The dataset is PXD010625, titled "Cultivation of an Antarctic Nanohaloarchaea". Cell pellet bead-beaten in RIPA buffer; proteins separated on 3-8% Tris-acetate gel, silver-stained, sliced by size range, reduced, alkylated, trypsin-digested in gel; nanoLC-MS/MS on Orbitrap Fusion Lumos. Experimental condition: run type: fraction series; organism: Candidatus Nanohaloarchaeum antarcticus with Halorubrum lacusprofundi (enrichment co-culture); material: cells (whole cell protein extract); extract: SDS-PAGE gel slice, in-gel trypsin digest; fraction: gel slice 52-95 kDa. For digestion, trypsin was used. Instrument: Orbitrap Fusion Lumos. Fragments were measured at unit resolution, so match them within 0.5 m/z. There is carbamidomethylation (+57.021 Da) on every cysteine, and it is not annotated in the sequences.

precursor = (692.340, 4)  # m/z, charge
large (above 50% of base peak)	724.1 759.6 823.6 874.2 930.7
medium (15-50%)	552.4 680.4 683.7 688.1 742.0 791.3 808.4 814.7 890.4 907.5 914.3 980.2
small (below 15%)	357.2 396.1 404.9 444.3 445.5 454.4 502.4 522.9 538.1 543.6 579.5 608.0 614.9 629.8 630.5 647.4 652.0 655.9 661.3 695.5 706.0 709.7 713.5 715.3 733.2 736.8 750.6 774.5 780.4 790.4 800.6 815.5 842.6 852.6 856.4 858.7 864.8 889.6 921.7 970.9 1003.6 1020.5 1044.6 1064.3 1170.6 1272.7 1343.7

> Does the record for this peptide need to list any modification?
No, there is none to report.

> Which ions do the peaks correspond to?
444.3: y_4, 713.5: y_6, 357.2: y_6 2+, 522.9: y_9 2+, 579.5: y_10 2+, 629.8: y_11 2+, 680.4: y_12 2+, 724.1: y_13 2+, 759.6: y_14 2+, 823.6: y_15 2+, 874.2: y_16 2+, 930.7: y_17 2+, 980.2: y_18 2+, 808.4: b_7, 404.9: b_7 2+, 907.5: b_8, 454.4: b_8 2+, 1020.5: b_9, 921.7: y_17-H2O 2+, 790.4: b_7-H2O, 791.3: b_7-NH3, 890.4: b_8-NH3, 1003.6: b_9-NH3, 652.0: b_12-H2O 2+, 780.4: a_7, 688.1: precursor-H2O 4+

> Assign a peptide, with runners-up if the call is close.
QHGNNQEVLTQASTTLESDLRPGDR (confident, 99%)